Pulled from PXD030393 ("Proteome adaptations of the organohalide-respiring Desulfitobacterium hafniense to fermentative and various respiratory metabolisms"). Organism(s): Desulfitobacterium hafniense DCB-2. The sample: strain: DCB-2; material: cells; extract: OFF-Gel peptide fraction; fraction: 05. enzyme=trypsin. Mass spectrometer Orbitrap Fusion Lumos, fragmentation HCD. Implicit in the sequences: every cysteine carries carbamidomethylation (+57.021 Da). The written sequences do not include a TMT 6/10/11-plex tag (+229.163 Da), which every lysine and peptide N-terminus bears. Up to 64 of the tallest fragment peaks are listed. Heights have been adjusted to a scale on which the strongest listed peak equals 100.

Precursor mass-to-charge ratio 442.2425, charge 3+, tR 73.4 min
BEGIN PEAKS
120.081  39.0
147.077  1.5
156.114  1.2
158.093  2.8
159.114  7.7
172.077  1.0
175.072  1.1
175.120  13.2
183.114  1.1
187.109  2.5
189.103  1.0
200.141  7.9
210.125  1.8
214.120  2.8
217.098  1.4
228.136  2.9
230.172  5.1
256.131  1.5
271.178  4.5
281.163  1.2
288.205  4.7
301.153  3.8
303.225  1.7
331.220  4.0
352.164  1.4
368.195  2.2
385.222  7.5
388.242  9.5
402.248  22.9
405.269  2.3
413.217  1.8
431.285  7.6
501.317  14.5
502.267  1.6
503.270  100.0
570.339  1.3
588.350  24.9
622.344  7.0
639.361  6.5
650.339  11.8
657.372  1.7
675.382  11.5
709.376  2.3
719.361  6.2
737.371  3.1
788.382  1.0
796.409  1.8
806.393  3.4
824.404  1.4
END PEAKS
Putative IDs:
- TGDFSSVNIR (99%)
Molecular formula: C54[13C]4H94N15[15N]O19 | Theoretical neutral mass: 1323.6986 Da | Precursor mass error: +5.4 ppm | Intensity explained: 91% | Observed mass: 1323.706 Da
Peak identities: 120.081: imm F, 147.077: internal SS-CO, 158.093: y1-NH3, 159.114: internal SV-CO, 175.072: internal SS, 175.120: y1, 187.109: internal SV, 200.141: internal NI-CO, 214.120: internal VN, 228.136: internal NI, 230.172: intact tag, 271.178: y2-NH3, 288.205: y2, 301.153: internal SVN, 303.225: a1, 331.220: b1, 385.222: y3-NH3, 388.242: b2, 402.248: y3, 501.317: y4, 503.270: b3, 570.339: y5-H2O, 588.350: y5, 622.344: a4, 650.339: b4, 657.372: y6-H2O, 675.382: y6, 709.376: a5, 719.361: b5-H2O, 737.371: b5, 796.409: a6, 806.393: b6-H2O, 824.404: b6